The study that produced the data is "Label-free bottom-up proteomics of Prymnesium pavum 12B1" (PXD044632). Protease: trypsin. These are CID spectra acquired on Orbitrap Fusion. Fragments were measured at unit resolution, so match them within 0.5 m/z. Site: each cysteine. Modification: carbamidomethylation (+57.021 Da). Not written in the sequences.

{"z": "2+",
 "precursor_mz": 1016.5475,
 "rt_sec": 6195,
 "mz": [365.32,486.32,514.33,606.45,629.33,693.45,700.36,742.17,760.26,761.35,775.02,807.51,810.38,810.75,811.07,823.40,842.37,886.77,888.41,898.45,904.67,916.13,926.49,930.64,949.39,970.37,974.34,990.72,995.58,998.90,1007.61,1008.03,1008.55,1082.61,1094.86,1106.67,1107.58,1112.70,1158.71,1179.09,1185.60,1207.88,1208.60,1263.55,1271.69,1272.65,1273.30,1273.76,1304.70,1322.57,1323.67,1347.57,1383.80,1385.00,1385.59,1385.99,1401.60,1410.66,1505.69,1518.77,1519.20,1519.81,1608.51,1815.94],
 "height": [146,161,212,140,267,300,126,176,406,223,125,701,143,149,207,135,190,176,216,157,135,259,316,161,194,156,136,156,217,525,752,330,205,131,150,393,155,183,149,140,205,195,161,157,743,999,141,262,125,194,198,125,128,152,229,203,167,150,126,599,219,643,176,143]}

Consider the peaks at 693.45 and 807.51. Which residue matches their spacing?
Spacing 114.06 -> asparagine (N), residue mass 114.04.

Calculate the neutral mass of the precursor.
First m/z − 1.00728, then × 2: 2031.080 Da.

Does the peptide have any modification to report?
The answer is no.

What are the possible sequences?
AIVETPVSEVSINSQLFAK (0.99)

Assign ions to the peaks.
y7 807.51
y14 1518.77
y14^2+ 760.26
y10 1106.67
precursor-18^2+ 1008.03
b9 926.49
y6 693.45
b5 514.33
b11 1112.70
a5 486.32
y10 M+1 1107.58
y15^2+ 810.75
y3 365.32
y5 606.45
y12-18 1304.70

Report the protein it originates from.
RGS domain-containing protein (AB1Y20_018271, A0AB34JPF9), residues 243 to 261.

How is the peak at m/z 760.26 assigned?
You are looking at y14^2+ at m/z 760.26, which corresponds to the last 14 residues (PVSEVSINSQLFAK), charge 2+.

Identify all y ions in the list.
y3, y5, y6, y7, y10, y14 and y15.

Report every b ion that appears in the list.
b5, b9 and b11.